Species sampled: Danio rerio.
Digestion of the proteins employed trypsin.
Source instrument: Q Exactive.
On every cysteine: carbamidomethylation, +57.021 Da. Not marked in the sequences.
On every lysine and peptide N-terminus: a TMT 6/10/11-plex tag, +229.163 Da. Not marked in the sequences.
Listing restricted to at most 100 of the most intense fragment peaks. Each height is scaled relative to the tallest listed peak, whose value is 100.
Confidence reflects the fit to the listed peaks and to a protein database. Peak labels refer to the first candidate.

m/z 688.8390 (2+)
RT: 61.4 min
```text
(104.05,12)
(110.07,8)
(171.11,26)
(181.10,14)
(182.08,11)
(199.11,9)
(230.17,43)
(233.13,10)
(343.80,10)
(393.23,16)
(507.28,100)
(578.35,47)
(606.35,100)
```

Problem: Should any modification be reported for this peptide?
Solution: No.

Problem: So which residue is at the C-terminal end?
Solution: Tyrosine, Y.

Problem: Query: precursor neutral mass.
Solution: The value is 1375.663 Da, the product of (m/z − 1.00728) and 2.

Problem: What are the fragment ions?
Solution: 507.28 b(2); 606.35 b(3); 578.35 a(3); 230.17 tag ion; 171.11 internal-PT-CO; 393.23 b(1); 181.10 internal-PT-H2O; 104.05 imm M; 182.08 y(1); 199.11 internal-PT

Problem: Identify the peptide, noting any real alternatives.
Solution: YNVPYPTMY
Certainty: 0.95
Runners-up: none

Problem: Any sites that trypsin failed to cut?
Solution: Zero missed sites.

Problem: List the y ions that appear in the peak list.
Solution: y1.

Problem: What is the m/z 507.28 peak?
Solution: m/z: 507.28 | Ion: b(2) | Description: the first 2 residues (YN), charge 1+

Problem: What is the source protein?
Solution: Glutathione S-transferase 3, mitochondrial (mgst3a, Q7ZUH8), residues 36 to 44.